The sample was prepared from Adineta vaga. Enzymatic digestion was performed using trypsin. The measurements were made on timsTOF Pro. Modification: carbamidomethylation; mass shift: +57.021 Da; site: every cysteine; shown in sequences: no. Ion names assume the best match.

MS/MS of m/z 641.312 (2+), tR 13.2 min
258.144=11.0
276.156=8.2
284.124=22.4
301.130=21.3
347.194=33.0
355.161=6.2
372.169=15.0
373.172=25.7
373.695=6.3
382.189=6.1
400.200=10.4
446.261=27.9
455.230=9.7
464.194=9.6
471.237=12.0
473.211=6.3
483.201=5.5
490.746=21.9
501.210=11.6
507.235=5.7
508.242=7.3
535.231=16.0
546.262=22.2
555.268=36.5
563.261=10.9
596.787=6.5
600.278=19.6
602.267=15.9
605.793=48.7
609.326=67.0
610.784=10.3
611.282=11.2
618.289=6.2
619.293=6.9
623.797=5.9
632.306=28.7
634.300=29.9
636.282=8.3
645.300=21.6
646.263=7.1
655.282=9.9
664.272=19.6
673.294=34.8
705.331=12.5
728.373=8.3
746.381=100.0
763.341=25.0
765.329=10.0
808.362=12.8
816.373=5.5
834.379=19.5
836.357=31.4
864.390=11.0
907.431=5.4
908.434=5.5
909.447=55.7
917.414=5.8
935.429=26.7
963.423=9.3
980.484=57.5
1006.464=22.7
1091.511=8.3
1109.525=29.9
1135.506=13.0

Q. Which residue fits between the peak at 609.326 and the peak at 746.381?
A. It works out to 137.055, which fits histidine (H) (residue mass 137.059).

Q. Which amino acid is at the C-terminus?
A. Lysine, written K.

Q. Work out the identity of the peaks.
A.
746.381: y6
609.326: y5
980.484: y8
909.447: y7
605.793: y10^2+
555.268: y9^2+
673.294: b6
347.194: y3
836.357: b7
1109.525: y9
632.306: precursor-H2O^2+
446.261: y4
935.429: b8
373.172: b4
1006.464: b9
284.124: b3-H2O
546.262: y9-H2O^2+
490.746: y8^2+
645.300: a6
301.130: int. YH
535.231: int. AYHY
372.169: int. AYH
1135.506: b10
808.362: a7
471.237: int. HYVA
501.210: int. EAYH
258.144: y2-H2O
563.261: int. YHYV
400.200: int. HYV
655.282: b6-H2O
455.230: y7^2+
464.194: int. YHY
728.373: y6-H2O
1091.511: y9-H2O
276.156: y2
596.787: y10-H2O^2+
373.695: y6^2+
355.161: b4-H2O
917.414: b8-H2O
908.434: a8 M+1
907.431: a8

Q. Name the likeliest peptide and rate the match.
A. ATEAYHYVAEK
Probability correct: 0.99

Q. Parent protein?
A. DAGKc domain-containing protein (VCS650_LOCUS8526, A0A813YL86, Adineta steineri), residues 282 to 292; the same sequence is also encoded elsewhere (other genes: 3).

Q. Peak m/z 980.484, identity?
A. For m/z 980.484, the assignment is y8: the last 8 residues (AYHYVAEK), charge 1+.